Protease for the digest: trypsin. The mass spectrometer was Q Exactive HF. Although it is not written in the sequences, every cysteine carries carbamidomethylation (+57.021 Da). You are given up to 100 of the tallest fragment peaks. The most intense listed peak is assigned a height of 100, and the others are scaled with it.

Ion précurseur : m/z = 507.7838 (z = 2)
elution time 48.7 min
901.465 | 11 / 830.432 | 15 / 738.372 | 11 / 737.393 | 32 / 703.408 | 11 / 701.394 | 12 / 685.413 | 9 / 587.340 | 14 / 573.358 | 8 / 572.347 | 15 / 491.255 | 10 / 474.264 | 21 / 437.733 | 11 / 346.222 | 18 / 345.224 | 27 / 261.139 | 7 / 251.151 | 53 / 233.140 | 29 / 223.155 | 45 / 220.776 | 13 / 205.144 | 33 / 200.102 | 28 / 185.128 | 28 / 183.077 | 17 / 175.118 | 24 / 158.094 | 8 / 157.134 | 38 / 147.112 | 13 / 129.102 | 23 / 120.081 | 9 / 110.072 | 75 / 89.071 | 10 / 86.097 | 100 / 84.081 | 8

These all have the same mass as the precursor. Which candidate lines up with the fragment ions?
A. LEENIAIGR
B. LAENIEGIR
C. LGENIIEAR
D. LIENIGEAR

B.

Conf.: firm, 99%
Ions assigned:
86.10,L/I immonium
157.13,a2+
158.09,y1-NH3+
175.12,y1+
185.13,b2+
345.22,y3+
474.26,y4+
587.34,y5+
701.39,y6+
830.43,y7+
901.47,y8+